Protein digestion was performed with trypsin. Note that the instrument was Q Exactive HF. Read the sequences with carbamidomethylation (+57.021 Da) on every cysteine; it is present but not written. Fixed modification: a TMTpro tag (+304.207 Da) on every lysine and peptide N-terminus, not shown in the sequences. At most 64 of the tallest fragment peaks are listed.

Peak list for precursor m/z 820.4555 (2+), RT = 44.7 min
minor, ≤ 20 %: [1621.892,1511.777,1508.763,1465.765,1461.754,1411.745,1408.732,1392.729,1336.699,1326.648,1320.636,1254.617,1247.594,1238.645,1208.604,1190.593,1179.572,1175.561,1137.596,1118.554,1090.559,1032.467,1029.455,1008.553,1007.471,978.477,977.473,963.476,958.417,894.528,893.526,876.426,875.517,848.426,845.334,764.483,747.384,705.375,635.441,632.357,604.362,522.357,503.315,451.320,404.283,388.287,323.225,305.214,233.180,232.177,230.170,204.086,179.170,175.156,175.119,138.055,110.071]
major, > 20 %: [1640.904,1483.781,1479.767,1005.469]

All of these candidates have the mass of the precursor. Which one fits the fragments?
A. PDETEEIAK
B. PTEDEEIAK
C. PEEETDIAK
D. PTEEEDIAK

Candidate B.

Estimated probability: 99%
Ions assigned:
305.21	intact tag
451.32	y1
503.32	b2
522.36	y2
604.36	a3
632.36	b3
635.44	y3
747.38	b4
764.48	y4
848.43	a5
875.52	y5-H2O
876.43	b5
893.53	y5
894.53	y5 isotope
977.47	a6
1005.47	b6
1008.55	y6
1090.56	a7
1118.55	b7
1137.60	y7
1238.65	y8